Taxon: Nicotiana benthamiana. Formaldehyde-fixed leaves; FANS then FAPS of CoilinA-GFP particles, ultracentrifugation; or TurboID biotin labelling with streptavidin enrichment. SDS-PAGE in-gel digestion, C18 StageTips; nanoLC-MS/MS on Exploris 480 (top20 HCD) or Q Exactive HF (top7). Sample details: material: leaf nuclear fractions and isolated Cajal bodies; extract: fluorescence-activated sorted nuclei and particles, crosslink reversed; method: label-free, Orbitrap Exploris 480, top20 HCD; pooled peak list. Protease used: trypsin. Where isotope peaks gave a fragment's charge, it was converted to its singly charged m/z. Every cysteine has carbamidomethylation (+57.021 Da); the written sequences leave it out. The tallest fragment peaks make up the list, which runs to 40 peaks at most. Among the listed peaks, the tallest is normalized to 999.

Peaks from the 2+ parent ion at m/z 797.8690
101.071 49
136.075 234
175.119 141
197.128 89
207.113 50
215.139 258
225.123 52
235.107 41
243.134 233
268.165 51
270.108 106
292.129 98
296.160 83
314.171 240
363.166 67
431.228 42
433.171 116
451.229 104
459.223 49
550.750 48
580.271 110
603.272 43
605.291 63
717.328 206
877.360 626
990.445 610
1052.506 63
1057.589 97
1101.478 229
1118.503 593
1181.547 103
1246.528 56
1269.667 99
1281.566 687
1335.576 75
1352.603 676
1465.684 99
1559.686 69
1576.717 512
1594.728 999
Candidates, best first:
#1 ELAYQICHEFER (99%)
Molecular formula: C70H103N19O22S
Monoisotopic mass: 1593.7246 Da
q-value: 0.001
Precursor neutral mass: 1593.723 Da
Peak annotations: Q immonium = 101.071, Y immonium = 136.075, y1 = 175.119, int. AY-CO = 207.113, a2 = 215.139, b2-H2O = 225.123, int. AY = 235.107, b2 = 243.134, int. YQ = 292.129, b3-H2O = 296.160, b3 = 314.171, int. AYQ = 363.166, y3 = 451.229, b4-H2O = 459.223, y8-H2O^2+ = 550.750, y4 = 580.271, b5 = 605.291, y5 = 717.328, y6 = 877.360, y7 = 990.445, y8-NH3 = 1101.478, y8 = 1118.503, y9 = 1281.566, y10-NH3 = 1335.576, y10 = 1352.603, y11 = 1465.684, prec = 1594.728